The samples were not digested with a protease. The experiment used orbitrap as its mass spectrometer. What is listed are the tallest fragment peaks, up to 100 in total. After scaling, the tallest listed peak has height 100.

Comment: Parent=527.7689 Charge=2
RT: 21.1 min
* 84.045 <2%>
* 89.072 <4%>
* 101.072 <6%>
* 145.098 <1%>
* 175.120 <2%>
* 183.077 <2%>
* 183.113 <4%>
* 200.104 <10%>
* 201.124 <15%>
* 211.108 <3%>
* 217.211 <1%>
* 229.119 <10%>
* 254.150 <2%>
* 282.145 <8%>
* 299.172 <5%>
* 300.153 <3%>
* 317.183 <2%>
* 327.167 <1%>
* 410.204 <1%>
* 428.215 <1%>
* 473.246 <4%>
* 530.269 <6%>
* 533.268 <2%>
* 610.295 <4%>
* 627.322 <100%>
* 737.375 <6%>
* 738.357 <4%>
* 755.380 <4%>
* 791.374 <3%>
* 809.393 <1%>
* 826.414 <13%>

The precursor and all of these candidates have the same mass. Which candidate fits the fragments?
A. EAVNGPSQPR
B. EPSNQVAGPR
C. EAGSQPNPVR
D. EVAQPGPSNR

Select D (EVAQPGPSNR). Matching the b and y ions to the spectrum gives 3 for A, 1 for B, 1 for C and 9 for D.

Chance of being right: 0.99
Peak annotations: 84.045 immonium E-H2O, 101.072 immonium Q, 175.120 y1, 200.104 int. AQ, 201.124 a2, 211.108 b2-H2O, 229.119 b2, 282.145 b3-H2O, 299.172 int. VAQ, 300.153 b3, 410.204 b4-H2O, 428.215 b4, 473.246 y4, 530.269 y5, 610.295 y6-NH3, 627.322 y6, 737.375 y7-H2O, 738.357 y7-NH3, 755.380 y7, 809.393 y8-NH3, 826.414 y8